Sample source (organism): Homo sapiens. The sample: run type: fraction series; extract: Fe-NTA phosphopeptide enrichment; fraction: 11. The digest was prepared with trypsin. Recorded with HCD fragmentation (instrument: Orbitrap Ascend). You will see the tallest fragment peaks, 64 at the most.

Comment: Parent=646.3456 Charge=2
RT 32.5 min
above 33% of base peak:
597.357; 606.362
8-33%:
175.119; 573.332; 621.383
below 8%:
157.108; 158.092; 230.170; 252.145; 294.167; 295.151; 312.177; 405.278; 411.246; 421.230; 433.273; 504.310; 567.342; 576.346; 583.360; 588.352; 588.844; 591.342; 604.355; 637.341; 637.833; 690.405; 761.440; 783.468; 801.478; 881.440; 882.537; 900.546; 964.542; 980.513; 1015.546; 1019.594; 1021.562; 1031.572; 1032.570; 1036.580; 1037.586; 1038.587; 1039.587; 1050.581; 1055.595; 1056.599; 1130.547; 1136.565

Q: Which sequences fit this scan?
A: [+304.2071]-QAS[+79.9663]PLVHR
Confidence: 0.99

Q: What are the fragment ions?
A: 175.119 -> y1, 312.177 -> y2, 411.246 -> y3, 621.383 -> y5, 433.273 -> b1, 504.310 -> b2, 881.440 -> b5, 980.513 -> b6, 157.108 -> y1-18, 158.092 -> y1-17, 294.167 -> y2-18, 295.151 -> y2-17, 604.355 -> y5-17, 690.405 -> y6-98, 761.440 -> y7-98, 573.332 -> b3-98, 783.468 -> b5-98, 882.537 -> b6-98, 1019.594 -> b7-98, 405.278 -> a1, 597.357 -> prec-98(2+), 637.341 -> prec-18(2+), 637.833 -> prec-17(2+)